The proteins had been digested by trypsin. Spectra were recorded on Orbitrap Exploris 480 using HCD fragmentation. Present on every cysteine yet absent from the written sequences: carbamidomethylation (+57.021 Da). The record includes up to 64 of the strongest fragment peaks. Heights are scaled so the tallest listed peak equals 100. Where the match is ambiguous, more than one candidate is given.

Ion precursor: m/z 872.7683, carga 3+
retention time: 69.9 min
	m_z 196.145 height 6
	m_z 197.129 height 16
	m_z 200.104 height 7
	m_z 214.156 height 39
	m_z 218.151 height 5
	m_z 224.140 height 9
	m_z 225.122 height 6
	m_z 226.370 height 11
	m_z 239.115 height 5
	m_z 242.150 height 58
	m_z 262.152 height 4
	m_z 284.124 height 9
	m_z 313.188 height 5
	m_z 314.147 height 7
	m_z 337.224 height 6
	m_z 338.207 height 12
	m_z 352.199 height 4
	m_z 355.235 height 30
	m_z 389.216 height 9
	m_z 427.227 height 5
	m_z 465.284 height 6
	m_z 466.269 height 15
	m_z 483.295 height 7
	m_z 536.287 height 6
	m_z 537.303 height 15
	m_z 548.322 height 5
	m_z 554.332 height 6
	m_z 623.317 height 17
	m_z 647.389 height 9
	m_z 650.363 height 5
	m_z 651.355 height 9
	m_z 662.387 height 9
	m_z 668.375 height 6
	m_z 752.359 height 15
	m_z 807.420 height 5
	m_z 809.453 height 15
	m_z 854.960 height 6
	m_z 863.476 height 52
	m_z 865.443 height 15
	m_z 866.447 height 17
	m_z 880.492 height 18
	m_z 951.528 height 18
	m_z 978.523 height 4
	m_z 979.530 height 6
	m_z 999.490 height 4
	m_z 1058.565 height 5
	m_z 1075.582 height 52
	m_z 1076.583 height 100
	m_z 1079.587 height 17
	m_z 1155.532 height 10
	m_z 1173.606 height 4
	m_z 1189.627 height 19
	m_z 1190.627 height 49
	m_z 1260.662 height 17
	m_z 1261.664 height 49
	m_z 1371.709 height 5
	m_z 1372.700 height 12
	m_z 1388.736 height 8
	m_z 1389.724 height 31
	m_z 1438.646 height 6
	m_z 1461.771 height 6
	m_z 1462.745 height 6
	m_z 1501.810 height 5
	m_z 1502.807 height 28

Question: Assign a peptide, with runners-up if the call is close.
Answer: {"HTLPVVCTCSPADVQAAFSTIVSR": "very high, 99%"}

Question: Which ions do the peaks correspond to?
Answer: 239.115 b2 | 262.152 y2 | 352.199 b3 | 548.322 b5 | 647.389 b6 | 662.387 y6 | 807.420 b7 | 809.453 y7 | 880.492 y8 | 951.528 y9 | 1079.587 y10 | 1155.532 b10 | 1438.646 b13 | 1461.771 y14
Another precursor seems to contribute: QLLQANPILESFGNAK, 2+, precursor 871.98. Ions: 218.151 y2 | 242.150 b2 | 355.235 b3 | 389.216 y4 | 483.295 b4 | 536.287 y5 | 554.332 b5 | 623.317 y6 | 668.375 b6 | 752.359 y7 | 865.443 y8 | 978.523 y9 | 1075.582 y10 | 1189.627 y11 | 1260.662 y12 | 1501.810 y14